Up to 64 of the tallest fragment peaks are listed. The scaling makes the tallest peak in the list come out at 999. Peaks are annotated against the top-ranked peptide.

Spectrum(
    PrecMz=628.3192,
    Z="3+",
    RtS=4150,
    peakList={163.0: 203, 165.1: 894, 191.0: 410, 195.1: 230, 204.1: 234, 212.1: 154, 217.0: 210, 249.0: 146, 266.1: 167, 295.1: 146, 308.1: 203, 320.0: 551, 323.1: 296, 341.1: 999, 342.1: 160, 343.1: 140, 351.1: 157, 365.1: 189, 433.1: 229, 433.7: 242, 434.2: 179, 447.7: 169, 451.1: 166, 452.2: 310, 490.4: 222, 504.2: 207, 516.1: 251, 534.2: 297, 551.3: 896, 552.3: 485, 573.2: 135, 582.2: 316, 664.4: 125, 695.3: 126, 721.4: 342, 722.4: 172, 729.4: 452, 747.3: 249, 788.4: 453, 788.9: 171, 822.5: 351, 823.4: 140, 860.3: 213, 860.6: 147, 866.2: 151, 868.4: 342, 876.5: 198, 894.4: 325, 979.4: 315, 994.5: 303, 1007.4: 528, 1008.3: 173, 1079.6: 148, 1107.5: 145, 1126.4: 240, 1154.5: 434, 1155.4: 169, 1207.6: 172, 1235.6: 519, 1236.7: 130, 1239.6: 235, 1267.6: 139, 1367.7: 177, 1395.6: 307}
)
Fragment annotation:
y2 +GK 204.1
y3 +H 341.1
y5 +IQ 582.2
y6 +F 729.4
y7 +F 876.5
y11++ 695.3
y13++ +AD 788.4
y14++ +C[+57.0215] 868.4
b2 +FC[+57.0215] 308.1
b6 747.3
b7 +F 894.4
b7++ 447.7
b8 +L 1007.4
b8++ 504.2
b9 +F 1154.5
y4-H2O 451.1
y4-NH3 452.2
a3 351.1
y6++ or b6-H2O++ 365.1
b8 isotope 1008.3
b9 isotope 1155.4
Best candidate: FC[+57.0215]ADRPFLFFIQHGK
Confidence in the match: confident
Next best: n/a
Modifications: carbamidomethylation on C2 | Calculated monoisotopic mass: 1881.9348 Da | Explained intensity: 36% | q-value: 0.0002

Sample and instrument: Protein digestion was performed with trypsin. Fragmented by HCD. Fragment tolerance: 0.5 m/z.